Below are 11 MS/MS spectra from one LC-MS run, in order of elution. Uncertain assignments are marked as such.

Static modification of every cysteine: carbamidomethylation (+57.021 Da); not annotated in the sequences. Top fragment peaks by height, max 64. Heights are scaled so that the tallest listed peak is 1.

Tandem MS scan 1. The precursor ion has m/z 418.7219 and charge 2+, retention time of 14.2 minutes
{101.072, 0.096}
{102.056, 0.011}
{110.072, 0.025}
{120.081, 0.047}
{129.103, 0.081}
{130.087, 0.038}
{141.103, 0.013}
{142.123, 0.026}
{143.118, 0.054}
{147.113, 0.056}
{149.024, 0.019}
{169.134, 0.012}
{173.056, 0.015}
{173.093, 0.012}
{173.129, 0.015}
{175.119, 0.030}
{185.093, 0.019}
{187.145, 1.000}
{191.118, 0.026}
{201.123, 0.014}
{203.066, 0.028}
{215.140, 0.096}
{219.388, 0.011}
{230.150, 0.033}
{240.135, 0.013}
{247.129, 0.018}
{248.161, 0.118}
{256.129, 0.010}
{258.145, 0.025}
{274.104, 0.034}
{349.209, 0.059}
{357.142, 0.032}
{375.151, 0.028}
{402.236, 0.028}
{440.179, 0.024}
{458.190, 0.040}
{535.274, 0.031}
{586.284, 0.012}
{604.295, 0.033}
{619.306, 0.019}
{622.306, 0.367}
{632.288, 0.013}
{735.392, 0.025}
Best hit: TLSDATTK
Match confidence: 0.95
Could also be: nothing close
Molecular formula: C34H61N9O15 | Precursor mass error: +0.6 ppm | Precursor neutral mass: 835.429 Da | Order not shown by the fragments: D4-A5
Assigned peaks: 187.145 is a2, 622.306 is y6, 248.161 is y2, 215.140 is b2, 129.103 is y1-H2O, 349.209 is y3, 147.113 is y1, 130.087 is y1-NH3, 274.104 is int(SDA), 604.295 is y6-H2O, 230.150 is y2-H2O, 535.274 is y5, 203.066 is int(SD), 375.151 is int(SDAT), 402.236 is y4-H2O, 735.392 is y7, 173.129 is int(LS-CO), 201.123 is int(LS), 173.093 is int(AT)

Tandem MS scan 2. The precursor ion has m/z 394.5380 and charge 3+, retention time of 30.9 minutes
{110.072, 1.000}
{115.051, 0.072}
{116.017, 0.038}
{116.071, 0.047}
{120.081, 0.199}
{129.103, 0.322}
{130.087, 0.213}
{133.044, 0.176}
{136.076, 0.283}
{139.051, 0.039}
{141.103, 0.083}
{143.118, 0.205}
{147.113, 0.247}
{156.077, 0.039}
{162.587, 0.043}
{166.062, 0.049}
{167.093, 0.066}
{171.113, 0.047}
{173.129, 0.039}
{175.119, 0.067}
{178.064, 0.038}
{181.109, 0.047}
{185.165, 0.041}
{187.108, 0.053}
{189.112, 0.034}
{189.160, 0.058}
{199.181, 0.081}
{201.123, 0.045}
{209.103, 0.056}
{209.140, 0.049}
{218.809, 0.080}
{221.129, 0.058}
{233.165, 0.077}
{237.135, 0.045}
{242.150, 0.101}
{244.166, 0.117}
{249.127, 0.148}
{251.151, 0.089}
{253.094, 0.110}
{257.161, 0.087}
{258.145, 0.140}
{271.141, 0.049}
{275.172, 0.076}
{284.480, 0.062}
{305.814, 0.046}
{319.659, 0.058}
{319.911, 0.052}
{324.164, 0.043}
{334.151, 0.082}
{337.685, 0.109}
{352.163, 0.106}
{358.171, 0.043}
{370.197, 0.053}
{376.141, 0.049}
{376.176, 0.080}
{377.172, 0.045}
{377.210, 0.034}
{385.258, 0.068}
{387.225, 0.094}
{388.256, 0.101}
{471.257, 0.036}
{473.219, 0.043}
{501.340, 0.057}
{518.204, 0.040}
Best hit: DK(gg)CYLIQK
Match confidence: 0.95
Could also be: nothing close
Molecular formula: C51H84N14O16S | Precursor mass error: +1.0 ppm | Precursor neutral mass: 1180.592 Da | Order not shown by the fragments: D1-K2
Assigned peaks: 129.103 is y1-H2O, 136.076 is imm(Y), 147.113 is y1, 130.087 is y1-NH3, 133.044 is imm(C(cam)), 258.145 is y2-NH3, 388.256 is y3, 257.161 is y2-H2O, 275.172 is y2, 501.340 is y4, 358.171 is b2, 518.204 is b3

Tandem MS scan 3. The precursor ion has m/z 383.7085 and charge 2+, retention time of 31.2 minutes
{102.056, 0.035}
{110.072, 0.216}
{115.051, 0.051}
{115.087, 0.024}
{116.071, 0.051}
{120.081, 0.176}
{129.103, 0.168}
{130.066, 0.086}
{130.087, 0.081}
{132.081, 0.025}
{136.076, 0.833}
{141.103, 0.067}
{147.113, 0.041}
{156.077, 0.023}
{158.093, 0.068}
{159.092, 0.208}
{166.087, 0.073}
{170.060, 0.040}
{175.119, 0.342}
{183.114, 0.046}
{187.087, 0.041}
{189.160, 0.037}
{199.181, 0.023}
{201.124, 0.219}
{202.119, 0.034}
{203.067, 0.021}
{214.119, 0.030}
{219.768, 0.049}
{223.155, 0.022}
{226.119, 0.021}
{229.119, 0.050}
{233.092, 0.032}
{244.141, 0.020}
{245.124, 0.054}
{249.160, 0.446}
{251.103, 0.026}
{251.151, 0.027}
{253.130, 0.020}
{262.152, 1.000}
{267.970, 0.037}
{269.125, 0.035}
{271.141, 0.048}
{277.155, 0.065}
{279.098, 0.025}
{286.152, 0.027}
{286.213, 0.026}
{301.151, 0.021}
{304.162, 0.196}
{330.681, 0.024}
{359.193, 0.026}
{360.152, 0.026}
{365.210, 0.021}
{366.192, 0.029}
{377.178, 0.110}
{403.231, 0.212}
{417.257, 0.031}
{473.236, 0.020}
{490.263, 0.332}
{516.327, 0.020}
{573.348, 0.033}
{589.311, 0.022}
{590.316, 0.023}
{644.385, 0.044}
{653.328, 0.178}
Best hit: no confident match
Precursor neutral mass: 765.402 Da

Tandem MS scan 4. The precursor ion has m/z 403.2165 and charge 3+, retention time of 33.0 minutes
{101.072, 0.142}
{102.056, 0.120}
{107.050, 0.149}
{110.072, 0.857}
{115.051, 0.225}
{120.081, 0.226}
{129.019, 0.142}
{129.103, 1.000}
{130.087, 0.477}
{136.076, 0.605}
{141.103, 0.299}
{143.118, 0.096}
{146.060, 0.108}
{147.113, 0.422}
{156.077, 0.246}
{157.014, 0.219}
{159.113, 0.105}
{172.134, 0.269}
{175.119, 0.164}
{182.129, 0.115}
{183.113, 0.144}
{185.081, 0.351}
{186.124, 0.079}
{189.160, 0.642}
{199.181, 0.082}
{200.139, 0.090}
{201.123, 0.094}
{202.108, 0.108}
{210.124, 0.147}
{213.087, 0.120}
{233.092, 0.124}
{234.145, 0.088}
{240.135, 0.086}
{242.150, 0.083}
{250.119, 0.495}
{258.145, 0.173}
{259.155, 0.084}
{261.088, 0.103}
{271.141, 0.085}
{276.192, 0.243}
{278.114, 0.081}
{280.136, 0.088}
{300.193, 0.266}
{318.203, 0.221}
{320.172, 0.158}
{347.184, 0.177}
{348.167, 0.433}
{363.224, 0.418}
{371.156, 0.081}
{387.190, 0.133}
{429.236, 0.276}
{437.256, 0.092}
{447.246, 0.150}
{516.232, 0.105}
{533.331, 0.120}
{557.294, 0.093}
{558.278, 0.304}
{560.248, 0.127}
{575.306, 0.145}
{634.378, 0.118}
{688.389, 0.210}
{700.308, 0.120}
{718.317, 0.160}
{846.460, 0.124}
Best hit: unassigned
Precursor neutral mass: 1206.628 Da

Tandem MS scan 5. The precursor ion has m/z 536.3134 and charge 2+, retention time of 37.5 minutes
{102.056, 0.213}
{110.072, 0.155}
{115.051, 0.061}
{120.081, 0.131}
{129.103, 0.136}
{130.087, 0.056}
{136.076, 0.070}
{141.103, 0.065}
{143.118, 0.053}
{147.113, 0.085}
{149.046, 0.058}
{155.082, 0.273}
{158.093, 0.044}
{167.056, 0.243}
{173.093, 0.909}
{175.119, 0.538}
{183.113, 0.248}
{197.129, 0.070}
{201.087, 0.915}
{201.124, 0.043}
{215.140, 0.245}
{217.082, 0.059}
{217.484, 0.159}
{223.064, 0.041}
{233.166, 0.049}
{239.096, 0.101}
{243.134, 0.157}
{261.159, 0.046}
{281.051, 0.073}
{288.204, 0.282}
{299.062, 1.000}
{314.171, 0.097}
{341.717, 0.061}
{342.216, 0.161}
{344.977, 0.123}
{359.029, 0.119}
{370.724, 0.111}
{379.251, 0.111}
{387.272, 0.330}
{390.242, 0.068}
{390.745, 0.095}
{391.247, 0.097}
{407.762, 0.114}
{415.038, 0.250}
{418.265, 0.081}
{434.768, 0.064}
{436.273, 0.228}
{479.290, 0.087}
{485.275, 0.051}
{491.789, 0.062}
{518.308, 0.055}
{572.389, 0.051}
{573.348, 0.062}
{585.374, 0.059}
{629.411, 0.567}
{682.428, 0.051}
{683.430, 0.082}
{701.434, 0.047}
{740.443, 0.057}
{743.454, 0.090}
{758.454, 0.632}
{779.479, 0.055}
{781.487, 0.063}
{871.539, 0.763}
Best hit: AELEK(gg)VLR
Match confidence: 0.95
Could also be: nothing close
Molecular formula: C46H82N14O15 | Precursor mass error: +3.6 ppm | Precursor neutral mass: 1070.612 Da | Order not shown by the fragments: A1-E2
Assigned peaks: 201.087 is b2, 173.093 is a2, 871.539 is y6, 758.454 is y5, 629.411 is y4, 175.119 is y1, 387.272 is y3, 288.204 is y2, 215.140 is int(EL-CO), 436.273 is y6(2+), 102.056 is imm(E), 342.216 is int(K(gg)V), 243.134 is int(EL), 370.724 is y5-H2O(2+), 314.171 is b3, 491.789 is y7-H2O(2+), 740.443 is y5-H2O, 485.275 is int(LEK(gg)), 158.093 is y1-NH3

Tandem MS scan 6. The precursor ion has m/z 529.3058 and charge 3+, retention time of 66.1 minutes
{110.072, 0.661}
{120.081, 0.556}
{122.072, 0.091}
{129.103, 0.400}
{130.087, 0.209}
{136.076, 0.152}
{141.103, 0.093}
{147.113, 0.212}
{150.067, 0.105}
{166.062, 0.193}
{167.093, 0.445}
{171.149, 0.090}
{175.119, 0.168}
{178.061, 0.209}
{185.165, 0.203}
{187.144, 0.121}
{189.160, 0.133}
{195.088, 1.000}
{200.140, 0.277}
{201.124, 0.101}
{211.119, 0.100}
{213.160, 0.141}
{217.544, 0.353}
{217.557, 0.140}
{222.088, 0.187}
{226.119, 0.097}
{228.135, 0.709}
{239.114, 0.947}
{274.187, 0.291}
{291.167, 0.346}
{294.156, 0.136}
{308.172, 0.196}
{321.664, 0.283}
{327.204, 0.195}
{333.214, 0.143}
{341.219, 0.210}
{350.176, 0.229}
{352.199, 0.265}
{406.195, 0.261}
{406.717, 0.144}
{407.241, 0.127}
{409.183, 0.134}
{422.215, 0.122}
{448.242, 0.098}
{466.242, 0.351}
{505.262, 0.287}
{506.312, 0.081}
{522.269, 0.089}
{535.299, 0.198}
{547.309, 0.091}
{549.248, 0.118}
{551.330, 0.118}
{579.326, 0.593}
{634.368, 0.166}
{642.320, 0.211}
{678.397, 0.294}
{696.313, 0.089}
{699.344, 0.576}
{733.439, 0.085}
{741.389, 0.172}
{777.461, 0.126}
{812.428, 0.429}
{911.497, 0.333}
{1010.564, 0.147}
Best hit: no confident match
Precursor neutral mass: 1584.896 Da

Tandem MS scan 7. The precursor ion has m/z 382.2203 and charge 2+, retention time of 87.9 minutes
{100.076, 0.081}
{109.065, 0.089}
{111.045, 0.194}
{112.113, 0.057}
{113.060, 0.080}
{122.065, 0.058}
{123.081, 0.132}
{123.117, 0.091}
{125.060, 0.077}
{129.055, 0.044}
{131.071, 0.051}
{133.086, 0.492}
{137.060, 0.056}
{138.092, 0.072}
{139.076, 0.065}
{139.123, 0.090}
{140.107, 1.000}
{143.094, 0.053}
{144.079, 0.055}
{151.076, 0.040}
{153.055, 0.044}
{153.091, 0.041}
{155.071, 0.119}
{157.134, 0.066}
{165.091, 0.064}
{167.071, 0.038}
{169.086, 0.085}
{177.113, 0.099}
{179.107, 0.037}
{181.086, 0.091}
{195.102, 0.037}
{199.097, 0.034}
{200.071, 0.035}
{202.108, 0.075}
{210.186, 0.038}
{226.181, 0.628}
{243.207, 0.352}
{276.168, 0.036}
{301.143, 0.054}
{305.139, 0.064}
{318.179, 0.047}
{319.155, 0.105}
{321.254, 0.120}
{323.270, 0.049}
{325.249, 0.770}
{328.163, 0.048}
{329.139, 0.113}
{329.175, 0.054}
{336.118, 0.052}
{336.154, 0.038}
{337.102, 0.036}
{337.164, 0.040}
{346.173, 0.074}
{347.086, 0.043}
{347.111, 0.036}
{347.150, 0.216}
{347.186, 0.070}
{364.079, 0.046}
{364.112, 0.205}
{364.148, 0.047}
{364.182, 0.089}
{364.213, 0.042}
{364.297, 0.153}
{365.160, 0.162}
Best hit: unknown
Precursor neutral mass: 762.426 Da

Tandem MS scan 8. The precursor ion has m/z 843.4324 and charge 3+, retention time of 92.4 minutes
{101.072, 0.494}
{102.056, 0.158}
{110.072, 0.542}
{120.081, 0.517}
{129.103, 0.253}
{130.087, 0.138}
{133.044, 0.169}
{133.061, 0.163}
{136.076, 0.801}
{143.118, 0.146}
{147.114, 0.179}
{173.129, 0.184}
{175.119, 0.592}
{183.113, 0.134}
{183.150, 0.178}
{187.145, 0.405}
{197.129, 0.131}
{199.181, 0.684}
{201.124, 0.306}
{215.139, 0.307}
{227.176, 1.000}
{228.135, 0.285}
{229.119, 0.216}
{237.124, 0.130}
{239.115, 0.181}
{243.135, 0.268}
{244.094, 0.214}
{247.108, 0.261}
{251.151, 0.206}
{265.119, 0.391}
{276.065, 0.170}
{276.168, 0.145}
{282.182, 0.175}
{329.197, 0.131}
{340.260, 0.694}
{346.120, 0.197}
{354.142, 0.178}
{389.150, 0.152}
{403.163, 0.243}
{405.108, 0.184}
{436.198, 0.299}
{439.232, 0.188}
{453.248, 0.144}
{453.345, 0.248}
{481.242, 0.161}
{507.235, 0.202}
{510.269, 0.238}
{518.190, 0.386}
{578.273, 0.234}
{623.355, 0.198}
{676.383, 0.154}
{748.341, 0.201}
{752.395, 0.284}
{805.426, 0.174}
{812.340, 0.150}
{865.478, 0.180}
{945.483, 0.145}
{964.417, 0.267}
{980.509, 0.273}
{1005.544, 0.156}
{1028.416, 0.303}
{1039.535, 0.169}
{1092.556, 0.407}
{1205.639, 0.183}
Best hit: IILILEGGYNLTSISESM(ox)AACTR
Match confidence: 0.90
Could also be: nothing close
Molecular formula: C108H182N28O37S2 | Precursor mass error: +3.6 ppm | Precursor neutral mass: 2527.275 Da | Order not shown by the fragments: L5-I14, S15-E16, S17-M18
Assigned peaks: 227.176 is b2, 136.076 is imm(Y), 340.260 is b3, 199.181 is a2, 175.119 is y1, 1028.416 is y9, 436.198 is y3, 964.417 is y9-CH4SO, 453.345 is b4, 578.273 is y5, 244.094 is int(EGG), 507.235 is y4, 748.341 is y7-CH4SO, 133.044 is imm(C(cam)), 102.056 is imm(E), 812.340 is y7, 276.168 is y2

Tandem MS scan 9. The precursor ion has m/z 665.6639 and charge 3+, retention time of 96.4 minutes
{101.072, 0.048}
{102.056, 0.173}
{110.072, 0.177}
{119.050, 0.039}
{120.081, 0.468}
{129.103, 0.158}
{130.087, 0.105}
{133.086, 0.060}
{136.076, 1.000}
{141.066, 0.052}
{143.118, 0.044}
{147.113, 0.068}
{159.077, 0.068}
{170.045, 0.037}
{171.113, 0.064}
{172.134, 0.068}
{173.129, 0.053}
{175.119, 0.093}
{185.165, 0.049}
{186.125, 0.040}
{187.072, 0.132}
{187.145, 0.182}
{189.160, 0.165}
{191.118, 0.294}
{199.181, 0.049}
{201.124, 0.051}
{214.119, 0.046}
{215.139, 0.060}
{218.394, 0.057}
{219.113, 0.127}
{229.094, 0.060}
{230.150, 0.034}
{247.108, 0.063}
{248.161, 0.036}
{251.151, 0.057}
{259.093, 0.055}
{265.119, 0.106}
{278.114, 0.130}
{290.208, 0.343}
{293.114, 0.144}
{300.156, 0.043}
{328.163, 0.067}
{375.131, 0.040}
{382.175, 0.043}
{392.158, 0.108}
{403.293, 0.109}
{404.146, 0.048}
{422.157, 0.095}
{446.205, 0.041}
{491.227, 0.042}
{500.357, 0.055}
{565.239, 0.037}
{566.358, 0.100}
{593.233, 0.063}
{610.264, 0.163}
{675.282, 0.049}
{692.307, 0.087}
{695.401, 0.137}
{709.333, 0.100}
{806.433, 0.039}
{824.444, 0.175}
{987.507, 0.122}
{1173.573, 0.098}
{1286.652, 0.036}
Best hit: unassigned
Precursor neutral mass: 1993.970 Da

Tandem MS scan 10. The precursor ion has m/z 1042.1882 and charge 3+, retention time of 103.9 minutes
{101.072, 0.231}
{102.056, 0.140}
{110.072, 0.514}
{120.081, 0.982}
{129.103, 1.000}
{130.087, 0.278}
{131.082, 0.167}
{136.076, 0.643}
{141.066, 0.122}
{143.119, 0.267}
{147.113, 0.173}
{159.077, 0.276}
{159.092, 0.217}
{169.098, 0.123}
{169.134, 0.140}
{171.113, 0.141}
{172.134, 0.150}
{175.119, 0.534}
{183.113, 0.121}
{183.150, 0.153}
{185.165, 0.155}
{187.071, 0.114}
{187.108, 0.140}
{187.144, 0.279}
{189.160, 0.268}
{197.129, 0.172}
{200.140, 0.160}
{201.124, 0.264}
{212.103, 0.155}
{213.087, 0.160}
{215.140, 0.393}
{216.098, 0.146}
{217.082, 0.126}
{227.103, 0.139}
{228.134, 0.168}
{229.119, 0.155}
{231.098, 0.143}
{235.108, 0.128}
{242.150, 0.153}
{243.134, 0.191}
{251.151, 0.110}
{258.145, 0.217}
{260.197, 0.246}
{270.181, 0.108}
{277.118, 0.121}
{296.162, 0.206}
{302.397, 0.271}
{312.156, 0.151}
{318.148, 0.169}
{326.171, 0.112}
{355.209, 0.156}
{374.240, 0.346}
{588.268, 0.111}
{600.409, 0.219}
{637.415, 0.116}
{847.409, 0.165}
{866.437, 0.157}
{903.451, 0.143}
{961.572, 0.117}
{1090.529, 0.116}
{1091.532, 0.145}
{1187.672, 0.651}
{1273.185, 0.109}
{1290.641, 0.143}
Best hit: unassigned
Precursor neutral mass: 3123.543 Da

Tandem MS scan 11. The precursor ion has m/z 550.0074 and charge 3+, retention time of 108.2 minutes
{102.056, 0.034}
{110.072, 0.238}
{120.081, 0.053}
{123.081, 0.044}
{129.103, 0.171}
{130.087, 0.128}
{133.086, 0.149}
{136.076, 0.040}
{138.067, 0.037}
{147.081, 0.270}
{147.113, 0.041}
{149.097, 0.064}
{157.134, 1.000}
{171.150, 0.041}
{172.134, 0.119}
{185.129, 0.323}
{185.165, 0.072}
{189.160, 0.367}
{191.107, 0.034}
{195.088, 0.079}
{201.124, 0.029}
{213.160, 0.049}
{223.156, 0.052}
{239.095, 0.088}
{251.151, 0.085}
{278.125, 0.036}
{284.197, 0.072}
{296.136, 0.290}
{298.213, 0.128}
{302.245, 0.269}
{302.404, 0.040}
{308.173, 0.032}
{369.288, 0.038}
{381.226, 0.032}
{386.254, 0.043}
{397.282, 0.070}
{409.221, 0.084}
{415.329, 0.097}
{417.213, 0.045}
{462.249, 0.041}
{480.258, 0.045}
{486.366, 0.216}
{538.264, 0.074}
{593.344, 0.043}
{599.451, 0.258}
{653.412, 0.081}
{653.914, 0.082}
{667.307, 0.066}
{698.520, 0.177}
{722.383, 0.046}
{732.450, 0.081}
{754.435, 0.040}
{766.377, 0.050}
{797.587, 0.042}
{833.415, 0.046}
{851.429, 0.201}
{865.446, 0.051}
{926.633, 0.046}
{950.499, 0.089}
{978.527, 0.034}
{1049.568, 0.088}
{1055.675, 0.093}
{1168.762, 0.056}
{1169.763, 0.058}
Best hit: no peptide assigned
Precursor neutral mass: 1647.000 Da

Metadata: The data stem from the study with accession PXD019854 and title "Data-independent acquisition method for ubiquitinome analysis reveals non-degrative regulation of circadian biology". Species of origin: Homo sapiens. The study develops a data-independent acquisition workflow for antibody-enriched diGly (ubiquitin remnant) peptides and applies it to TNF signaling and the circadian ubiquitinome in human cell lines. Experimental condition: strain: U2OS; material: cells; treatment: MG132 (proteasome inhibitor); dose: 10 µM; time: 4 h; medium: DMEM with 10% fetal bovine serum; extract: diGly (K-ε-GG) antibody enrichment; fraction: pool P2. The digest was prepared with trypsin. Instrument: Q Exactive, HCD.